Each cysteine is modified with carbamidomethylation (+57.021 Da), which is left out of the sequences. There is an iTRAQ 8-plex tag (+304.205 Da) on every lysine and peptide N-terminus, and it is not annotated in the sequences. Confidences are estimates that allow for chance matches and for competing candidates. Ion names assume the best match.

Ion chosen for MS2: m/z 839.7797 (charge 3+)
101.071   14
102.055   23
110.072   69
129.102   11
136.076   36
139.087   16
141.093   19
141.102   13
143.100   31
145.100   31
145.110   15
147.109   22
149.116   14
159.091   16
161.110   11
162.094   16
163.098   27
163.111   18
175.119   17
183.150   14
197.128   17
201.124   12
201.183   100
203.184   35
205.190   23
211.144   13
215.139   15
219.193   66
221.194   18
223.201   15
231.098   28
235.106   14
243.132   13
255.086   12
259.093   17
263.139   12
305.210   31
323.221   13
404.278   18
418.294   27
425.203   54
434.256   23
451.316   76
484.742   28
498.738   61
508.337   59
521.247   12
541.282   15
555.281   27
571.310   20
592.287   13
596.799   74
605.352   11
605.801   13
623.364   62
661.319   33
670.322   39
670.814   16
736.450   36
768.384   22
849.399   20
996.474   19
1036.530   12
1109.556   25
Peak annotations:
451.32 → y_1 +K
508.34 → y_2 +G
623.36 → y_3 +N[+0.9840]
736.45 → y_4 +L
434.26 → b_1 +E
571.31 → b_2 +H
849.40 → b_4 +YD
425.20 → b_4++
996.47 → b_5 +F
498.74 → b_5++
1109.56 → b_6 +L
555.28 → b_6++
605.80 → b_7++ +T
670.32 → b_8++ +E
605.35 → y_3-H2O
596.80 → b_7-H2O++
661.32 → b_8-H2O++
768.38 → b_10-H2O++
197.13 → LT-H2O internal
215.14 → LT internal
231.10 → TE internal
243.13 → EL internal
102.06 → imm(E)
110.07 → imm(H)
136.08 → imm(Y)
305.21 → cleaved tag
Candidates:
- EHYDFLTELTEVLN[+0.9840]GK (confident)
Modifications: deamidation on N14; Molecular formula: C100[13C]14H177N25[15N]2O36; Bonds covered: 11 of 15; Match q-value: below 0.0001; Protein: Metalloreductase STEAP4 (STEAP4, Q687X5); Organism: Homo sapiens; Precursor neutral mass: 2516.317 Da; Residues whose order the peaks leave open: Y3-D4, L9-V12

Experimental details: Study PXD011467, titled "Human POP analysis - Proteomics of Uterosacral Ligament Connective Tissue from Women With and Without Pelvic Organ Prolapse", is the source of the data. The material is from Homo sapiens. Experimental condition: material: uterosacral ligament connective tissue. The proteins were cleaved with trypsin. MS used: Q Exactive.